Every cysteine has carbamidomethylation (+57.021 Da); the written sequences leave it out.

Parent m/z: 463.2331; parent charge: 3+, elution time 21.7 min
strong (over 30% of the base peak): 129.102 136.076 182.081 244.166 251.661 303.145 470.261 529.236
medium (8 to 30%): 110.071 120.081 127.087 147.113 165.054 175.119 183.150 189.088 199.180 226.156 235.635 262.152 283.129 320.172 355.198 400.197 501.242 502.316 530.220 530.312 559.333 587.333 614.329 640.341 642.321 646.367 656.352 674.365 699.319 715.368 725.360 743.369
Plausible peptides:
  YRPLGSEDPEPK: 0.99
Mods: none; Molecular formula: C61H94N16O21; Bond coverage: 7 of 11; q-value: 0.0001; Protein: Receptor-type tyrosine-protein phosphatase S (PTPRS, Q13332); Neutral mass: 1386.677 Da; Order not shown by the fragments: Y1-R2, P3-L4, E7-D8, P9-E10
Ions assigned: y2 (244.166), imm(Y) (136.076), y4 (470.261), b2-NH3 (303.145), y1-H2O (129.102), b5 (587.333), b2 (320.172), b6-H2O (656.352), y1 (147.113), a6 (646.367), y2-H2O (226.156), b6 (674.365), y4^2 (235.635), y3-H2O (355.198), a4 (502.316), b4 (530.312), a5 (559.333), b3-NH3 (400.197)

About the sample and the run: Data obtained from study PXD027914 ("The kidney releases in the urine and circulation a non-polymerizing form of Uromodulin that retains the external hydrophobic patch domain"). Organism(s): Homo sapiens. Conditions of this sample: material: urine; method: Orbitrap Exploris 480, FAIMS 3 compensation voltages, 180 min gradient. The proteins had been digested by trypsin. These are HCD spectra.